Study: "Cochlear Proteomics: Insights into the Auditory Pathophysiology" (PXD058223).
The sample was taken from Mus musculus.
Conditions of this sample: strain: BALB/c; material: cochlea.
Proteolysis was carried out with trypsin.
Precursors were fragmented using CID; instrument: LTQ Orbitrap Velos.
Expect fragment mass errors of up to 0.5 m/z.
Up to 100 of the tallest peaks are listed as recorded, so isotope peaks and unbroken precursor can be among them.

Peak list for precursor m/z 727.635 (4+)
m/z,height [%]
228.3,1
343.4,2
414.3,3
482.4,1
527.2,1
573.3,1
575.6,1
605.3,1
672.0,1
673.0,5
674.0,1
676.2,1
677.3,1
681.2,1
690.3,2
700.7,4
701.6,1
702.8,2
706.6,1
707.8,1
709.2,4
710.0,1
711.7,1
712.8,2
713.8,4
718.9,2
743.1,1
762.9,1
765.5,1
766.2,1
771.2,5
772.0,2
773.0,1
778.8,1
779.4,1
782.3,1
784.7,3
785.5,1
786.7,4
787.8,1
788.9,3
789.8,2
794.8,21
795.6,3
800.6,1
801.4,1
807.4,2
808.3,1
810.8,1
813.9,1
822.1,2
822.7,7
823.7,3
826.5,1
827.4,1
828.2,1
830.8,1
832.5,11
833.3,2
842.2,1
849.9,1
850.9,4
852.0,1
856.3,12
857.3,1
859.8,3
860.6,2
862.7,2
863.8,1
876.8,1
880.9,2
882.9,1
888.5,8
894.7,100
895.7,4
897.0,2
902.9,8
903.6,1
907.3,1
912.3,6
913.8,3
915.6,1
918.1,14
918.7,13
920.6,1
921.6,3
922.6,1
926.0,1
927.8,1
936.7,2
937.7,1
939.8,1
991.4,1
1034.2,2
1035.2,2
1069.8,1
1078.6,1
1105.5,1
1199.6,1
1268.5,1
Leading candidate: IADALASAAGH[Carbamidomethyl]LDDLPGALSALSDLHAHK
ID confidence: toss-up
Runners-up: [Carbamidomethyl]-IADALASAAGHLDDLPGALSALSDLHAHK (long shot); IAD[Carbamidomethyl]ALASAAGHLDDLPGALSALSDLHAHK (long shot); IADALASAAGHLD[Carbamidomethyl]DLPGALSALSDLHAHK (long shot)
These differ only in where the modification sits.
Precursor neutral mass: 2906.511 Da
Peak assignments (top candidate): {"794.8": "b16²⁺", "902.9": "y27-H2O³⁺ or y27-NH3³⁺", "1034.2": "y19²⁺"}